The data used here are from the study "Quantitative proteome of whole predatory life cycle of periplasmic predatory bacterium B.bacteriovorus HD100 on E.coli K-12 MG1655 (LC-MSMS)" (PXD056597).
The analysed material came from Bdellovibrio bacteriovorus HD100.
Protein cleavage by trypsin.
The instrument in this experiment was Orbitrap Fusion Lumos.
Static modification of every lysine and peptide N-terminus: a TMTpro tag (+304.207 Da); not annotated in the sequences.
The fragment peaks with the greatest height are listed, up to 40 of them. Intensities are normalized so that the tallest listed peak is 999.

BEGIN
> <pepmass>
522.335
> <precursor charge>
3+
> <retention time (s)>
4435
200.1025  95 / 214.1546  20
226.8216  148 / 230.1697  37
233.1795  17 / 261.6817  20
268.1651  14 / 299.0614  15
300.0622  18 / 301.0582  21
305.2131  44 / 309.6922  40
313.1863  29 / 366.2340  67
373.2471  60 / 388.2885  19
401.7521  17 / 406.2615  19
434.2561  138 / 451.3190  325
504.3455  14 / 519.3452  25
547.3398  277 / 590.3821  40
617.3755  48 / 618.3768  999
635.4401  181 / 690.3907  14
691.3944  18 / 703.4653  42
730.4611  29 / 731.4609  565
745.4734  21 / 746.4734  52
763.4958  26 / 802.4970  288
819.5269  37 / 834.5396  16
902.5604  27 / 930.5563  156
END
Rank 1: ELALAQIAK 0.99
Elemental formula: C59[13C]14H127N13[15N]4O19; Bond coverage: 8 of 8; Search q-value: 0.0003; Source protein: BMP family ABC transporter substrate-binding protein (B9G79_16100, A0A1Z3NBX7); Protein positions: 197-205; Species: Bdellovibrio bacteriovorus; Stretches of unproven order: none
Assignments:
451.32	y1
261.68	y2^2
635.44	y3
763.50	y4
834.54	y5
434.26	b1
547.34	b2
618.38	b3
731.46	b4
802.50	b5
930.56	b6
504.35	y2-H2O
746.47	y4-NH3
406.26	a1
519.35	a2
590.38	a3
703.47	a4
902.56	a6
200.10	AQ internal
313.19	LAQ internal
305.21	tag ion